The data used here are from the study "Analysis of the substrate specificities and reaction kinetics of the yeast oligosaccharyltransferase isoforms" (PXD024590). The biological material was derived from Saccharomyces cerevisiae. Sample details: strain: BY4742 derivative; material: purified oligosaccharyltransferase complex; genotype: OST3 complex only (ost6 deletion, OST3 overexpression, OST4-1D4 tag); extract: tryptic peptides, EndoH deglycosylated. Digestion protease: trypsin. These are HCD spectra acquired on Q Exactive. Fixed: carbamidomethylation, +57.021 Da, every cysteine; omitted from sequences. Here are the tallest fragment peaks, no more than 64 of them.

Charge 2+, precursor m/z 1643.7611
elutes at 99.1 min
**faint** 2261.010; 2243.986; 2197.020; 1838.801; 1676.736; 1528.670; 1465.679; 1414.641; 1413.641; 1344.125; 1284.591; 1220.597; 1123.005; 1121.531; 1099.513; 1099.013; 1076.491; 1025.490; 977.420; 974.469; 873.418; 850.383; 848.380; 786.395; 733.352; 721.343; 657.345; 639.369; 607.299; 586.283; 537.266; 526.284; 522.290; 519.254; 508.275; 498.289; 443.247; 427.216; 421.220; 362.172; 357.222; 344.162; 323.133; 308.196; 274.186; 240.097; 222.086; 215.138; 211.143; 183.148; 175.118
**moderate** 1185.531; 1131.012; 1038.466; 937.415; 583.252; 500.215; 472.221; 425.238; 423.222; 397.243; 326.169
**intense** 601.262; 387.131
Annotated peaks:
  175.118 y1
  274.186 y2
  421.220 y3
  607.299 y4
  721.343 y5
  850.383 y6
  937.415 y7
  1038.466 y8
  1185.531 y9
  1284.591 y10
  1413.641 y11
  1528.670 y12
  1838.801 y14
  977.420 y15(2+)
  2261.010 y18
  1131.012 y18(2+)
  357.222 y3-CH4SO
  657.345 y5-CH4SO
  873.418 y7-CH4SO
  974.469 y8-CH4SO
  1121.531 y9-CH4SO
  1220.597 y10-CH4SO
  2197.020 y18-CH4SO
  2243.986 y18-NH3
  1099.013 y18-CH4SO(2+)
  240.097 b2-NH3
  308.196 int(PPL)
  326.169 int(PLD)
  423.222 int(PPLD)
  425.238 int(PLDV)
  427.216 int(TPLD)
  522.290 int(PLDVP)
  586.283 int(PPLDY)
  733.352 int(PPLDYF)
  1099.513 y18-CH4SO(2+) iso1
  1414.641 y11 iso1
Call: QQMITPLDVPPLDYFDEVFTSENWM(ox)VR
Match confidence: high, 90%
Close rivals: none found
Molecular formula: C149H220N34O46S2
Monoisotopic mass: 3285.5362 Da
Error: -8.7 ppm
Cleavages seen: 15 of 26
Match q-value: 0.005
Protein's organism: Saccharomyces cerevisiae